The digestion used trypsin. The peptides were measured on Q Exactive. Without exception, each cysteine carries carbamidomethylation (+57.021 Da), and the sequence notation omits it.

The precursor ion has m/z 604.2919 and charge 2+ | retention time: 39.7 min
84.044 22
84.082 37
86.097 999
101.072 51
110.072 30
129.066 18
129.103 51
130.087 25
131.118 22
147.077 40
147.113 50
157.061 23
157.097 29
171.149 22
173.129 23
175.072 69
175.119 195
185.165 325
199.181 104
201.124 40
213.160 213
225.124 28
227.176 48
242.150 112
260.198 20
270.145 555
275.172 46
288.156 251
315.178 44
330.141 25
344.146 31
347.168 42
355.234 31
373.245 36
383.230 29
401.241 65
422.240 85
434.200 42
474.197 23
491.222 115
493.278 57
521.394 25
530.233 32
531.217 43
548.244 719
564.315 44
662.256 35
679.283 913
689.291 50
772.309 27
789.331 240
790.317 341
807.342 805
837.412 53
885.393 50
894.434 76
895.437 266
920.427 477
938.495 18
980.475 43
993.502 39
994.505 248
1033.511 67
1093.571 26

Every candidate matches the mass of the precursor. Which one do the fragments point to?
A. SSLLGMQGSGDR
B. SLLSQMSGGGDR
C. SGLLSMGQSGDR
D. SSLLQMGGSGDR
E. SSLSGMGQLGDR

SSLLQMGGSGDR, candidate D. b and y ion matches: 10 for A, 7 for B, 3 for C, 12 for D and 6 for E.

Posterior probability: 99%
Peak identities:
175.119 y(1) +R
347.168 y(3) +GD
434.200 y(4) +S
491.222 y(5) +G
548.244 y(6) +G
679.283 y(7) +M
807.342 y(8) +Q
920.427 y(9) +L
1033.511 y(10) +L
175.072 b(2) +SS
288.156 b(3) +L
401.241 b(4) +L
330.141 y(3)-NH3
474.197 y(5)-NH3
530.233 y(6)-H2O
531.217 y(6)-NH3
662.256 y(7)-NH3
789.331 y(8)-H2O
790.317 y(8)-NH3
157.061 b(2)-H2O
270.145 b(3)-H2O
383.230 b(4)-H2O
147.077 a(2)
373.245 a(4)
173.129 int(SL-CO)
199.181 int(LL-CO)
201.124 int(SL)
227.176 int(LL)
242.150 int(LQ)
355.234 int(LLQ)
84.044 imm Q-NH3
86.097 imm L/I
101.072 imm Q
Likely co-fragmented peptide: IVVGGSEAAFGAK, charge 2, m/z 603.33; its peaks: y(1) 147.113, b(2) 213.160, y(3) 275.172, y(4) 422.240, y(5) 493.278, y(6) 564.315, y(9) 837.412, y(10) 894.434, y(11) 993.502